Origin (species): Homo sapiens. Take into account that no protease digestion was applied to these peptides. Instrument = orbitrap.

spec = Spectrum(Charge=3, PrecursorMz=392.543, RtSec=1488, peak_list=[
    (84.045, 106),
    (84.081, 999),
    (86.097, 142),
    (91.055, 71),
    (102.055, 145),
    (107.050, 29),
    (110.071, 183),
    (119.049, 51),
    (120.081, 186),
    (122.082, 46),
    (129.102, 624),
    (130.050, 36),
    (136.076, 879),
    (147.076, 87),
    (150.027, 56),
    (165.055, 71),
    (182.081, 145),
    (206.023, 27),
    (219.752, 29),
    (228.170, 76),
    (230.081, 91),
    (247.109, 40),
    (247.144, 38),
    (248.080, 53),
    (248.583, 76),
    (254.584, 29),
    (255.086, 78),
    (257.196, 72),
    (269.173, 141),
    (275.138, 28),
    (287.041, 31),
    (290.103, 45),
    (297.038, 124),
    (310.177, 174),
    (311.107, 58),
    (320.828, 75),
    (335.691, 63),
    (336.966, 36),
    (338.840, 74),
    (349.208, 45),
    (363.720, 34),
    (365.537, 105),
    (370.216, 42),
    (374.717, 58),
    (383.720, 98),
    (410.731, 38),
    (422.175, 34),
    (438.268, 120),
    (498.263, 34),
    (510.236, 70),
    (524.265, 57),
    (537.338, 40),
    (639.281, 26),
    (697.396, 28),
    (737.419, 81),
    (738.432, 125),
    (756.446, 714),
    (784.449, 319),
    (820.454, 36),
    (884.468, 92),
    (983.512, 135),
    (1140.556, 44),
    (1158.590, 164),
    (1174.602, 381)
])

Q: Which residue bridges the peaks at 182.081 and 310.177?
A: The residue mass of lysine (K) is 128.095, which matches the gap of 128.096.

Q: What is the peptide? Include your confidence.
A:
* KYM[Oxidation]AEVKKY (high)

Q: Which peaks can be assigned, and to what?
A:
- y1, 182.081
- y2, 310.177
- y3, 438.268
- y4, 537.338
- y4^2, 269.173
- y6, 737.419
- y8^2, 524.265
- b4, 510.236
- b5, 639.281
- y2-NH3^2, 147.076
- y7-CH4SO, 820.454
- y8-CH4SO, 983.512
- b2-NH3, 275.138
- b3-NH3, 422.175
- b4-NH3^2, 247.109
- Imm-E-H2O, 84.045
- Imm-K-NH3, 84.081
- Imm-E, 102.055
- Imm-Y, 136.076